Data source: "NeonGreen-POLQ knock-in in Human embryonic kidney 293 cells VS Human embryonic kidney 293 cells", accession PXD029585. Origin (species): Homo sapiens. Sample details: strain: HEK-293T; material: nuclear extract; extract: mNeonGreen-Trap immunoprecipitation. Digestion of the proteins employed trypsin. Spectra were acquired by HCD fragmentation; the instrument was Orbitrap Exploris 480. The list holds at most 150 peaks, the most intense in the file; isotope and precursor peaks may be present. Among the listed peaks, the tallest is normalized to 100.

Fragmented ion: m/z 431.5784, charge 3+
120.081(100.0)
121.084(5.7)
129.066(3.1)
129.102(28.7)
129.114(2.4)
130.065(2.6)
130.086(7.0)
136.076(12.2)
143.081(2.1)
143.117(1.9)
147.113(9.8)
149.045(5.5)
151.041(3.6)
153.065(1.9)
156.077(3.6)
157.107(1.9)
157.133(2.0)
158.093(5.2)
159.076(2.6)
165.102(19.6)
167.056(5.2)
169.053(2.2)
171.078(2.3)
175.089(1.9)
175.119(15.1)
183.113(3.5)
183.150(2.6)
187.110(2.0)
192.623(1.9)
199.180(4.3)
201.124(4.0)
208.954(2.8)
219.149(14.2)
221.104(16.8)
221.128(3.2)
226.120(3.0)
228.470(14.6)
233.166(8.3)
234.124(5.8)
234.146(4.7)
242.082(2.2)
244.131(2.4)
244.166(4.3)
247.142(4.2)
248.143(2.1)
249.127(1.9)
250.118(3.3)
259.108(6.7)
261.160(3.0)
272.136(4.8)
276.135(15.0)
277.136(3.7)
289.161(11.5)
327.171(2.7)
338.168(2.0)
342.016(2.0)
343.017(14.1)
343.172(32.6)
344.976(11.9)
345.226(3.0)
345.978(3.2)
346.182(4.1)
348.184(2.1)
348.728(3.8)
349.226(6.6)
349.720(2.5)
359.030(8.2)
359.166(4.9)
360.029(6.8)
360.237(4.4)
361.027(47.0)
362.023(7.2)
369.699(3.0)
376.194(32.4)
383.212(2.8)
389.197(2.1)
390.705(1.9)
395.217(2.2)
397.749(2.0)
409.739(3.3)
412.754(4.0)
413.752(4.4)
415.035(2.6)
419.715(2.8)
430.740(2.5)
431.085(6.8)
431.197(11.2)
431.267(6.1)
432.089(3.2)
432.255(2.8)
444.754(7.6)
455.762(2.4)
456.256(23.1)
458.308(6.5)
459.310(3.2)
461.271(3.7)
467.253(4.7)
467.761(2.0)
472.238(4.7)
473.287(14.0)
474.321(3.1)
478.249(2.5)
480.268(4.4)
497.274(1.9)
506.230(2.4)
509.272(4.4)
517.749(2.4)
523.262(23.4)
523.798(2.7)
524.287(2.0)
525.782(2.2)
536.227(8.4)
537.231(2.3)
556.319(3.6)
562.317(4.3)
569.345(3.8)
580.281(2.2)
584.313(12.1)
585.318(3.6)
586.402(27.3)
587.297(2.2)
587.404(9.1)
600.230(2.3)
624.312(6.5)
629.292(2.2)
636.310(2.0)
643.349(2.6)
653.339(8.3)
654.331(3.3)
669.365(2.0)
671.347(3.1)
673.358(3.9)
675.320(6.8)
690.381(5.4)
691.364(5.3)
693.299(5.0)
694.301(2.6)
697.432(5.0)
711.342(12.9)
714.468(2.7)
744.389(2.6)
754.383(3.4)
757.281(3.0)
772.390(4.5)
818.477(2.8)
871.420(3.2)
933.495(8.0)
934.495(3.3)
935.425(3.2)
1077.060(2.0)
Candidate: VFIDKQTNLSK
Estimated confidence: very high, 99%
Could also be: none in contention
PTMs: none | Chemical formula: C58H97N15O18 | Share of listed intensity explained: 22% | Bond coverage: 8 of 10 | Precursor neutral mass: 1291.713 Da
What each peak is:
- y1, 147.11
- y2, 234.15
- y4, 461.27
- y5, 562.32
- y6, 690.38
- y7, 818.48
- y7++, 409.74
- y8, 933.50
- y8++, 467.25
- y9++, 523.80
- b2, 247.14
- y1-H2O, 129.10
- y1-NH3, 130.09
- y6-NH3, 673.36
- a2, 219.15
- F immonium, 120.08
- F immonium iso1, 121.08
- y8 iso1, 934.50
Probably mixed in: RADLQSTFSGGR [z=3] - y1 175.12, y3 289.16, b3 343.17, y4 376.19, b4 456.26, y5 523.26, b5 584.31, y6 624.31, b6 671.35, y7 711.34, b7 772.39